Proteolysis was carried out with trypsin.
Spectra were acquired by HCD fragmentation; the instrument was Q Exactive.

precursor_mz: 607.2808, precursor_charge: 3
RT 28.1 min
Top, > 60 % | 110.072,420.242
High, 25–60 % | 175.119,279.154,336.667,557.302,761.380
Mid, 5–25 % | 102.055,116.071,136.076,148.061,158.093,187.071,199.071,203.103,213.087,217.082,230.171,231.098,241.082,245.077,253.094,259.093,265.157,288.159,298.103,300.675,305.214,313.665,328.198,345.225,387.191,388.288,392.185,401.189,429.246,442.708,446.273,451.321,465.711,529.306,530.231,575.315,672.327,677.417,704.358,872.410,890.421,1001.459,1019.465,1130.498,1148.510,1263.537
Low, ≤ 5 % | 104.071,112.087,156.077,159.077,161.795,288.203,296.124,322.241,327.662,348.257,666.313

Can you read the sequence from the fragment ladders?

With a charge of 3+, the precursor at m/z 607.2808 amounts to 1818.821 Da as a neutral molecule.

The y series is read from the C-terminus and starts from water plus a proton (19.018):
y1 175.119: +156.101 = R
y2 288.203: +113.084 = L/I
y3 345.225: +57.022 = G
y4 446.273: +101.048 = T
y5 575.315: +129.042 = E
y6 704.358: +129.043 = E
y7 761.380: +57.022 = G
y8 890.421: +129.041 = E
y9 1019.465: +129.044 = E
y10 1148.510: +129.045 = E
y11 1263.537: +115.027 = maybe D
Step from the final y ion to the whole peptide (MH+): 556.29 = a gap that could be D + H, after taking off the terminal +304.21

The b series goes from the N-terminus, and its starting value is a proton (1.007):
b1 420.242: +419.235 = D with the terminal +304.21
b2 557.302: +137.060 = H
b3 672.327: +115.025 = maybe D

From these steps alone: [+304.2071]-DH<gap 115.025>EEEGEETGLR. Leu and Ile weigh the same, so both are written L.

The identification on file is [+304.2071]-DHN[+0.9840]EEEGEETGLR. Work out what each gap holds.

- N[+0.9840]: calculated 115.027, observed 115.025
Its calculated mass is 1818.819 Da, and the precursor gives 1818.821.

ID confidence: 99%
Explained peaks:
- 102.055: imm E
- 110.072: imm H
- 112.087: imm R-NH3
- 158.093: y1-NH3
- 159.077: internal-TG
- 175.119: y1
- 187.071: internal-EG
- 203.103: internal-ET-CO
- 213.087: internal-ET-H2O
- 217.082: internal-N[+0.9840]E-CO
- 231.098: internal-ET
- 241.082: internal-EE-H2O
- 245.077: internal-N[+0.9840]E
- 253.094: internal-HN[+0.9840]
- 259.093: internal-EE
- 279.154: b2(2+)
- 288.159: y5(2+)
- 288.203: y2
- 305.214: intact tag
- 327.662: b3-H2O(2+)
- 328.198: y3-NH3
- 336.667: b3(2+)
- 345.225: y3
- 392.185: b4-H2O(2+)
- 401.189: b4(2+)
- 420.242: b1
- 429.246: y4-NH3
- 446.273: y4
- 465.711: b5(2+)
- 529.306: a2
- 530.231: b6(2+)
- 557.302: b2
- 575.315: y5
- 672.327: b3
- 704.358: y6
- 761.380: y7
- 872.410: y8-H2O
- 890.421: y8
- 1001.459: y9-H2O
- 1019.465: y9
- 1130.498: y10-H2O
- 1148.510: y10
- 1263.537: y11